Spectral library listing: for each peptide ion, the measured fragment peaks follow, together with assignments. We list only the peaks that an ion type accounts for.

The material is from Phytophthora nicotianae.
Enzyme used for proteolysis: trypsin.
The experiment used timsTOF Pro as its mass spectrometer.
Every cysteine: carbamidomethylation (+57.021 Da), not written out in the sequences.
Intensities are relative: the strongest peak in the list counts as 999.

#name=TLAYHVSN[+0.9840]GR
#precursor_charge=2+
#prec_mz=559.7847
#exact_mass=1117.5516
m/e | I | Annotation
301.129 | 11 | int YH
347.168 | 12 | y3
417.199 | 13 | y7^2+
434.201 | 62 | y4
509.267 | 23 | y9^2+
533.266 | 125 | y5
550.780 | 21 | prec-H2O^2+
568.283 | 11 | b5-H2O
586.301 | 34 | b5
657.376 | 11 | a6
670.329 | 200 | y6
685.367 | 35 | b6
833.395 | 78 | y7
887.432 | 38 | b8
904.429 | 194 | y8
1118.565 | 999 | prec
END
Probability: 0.98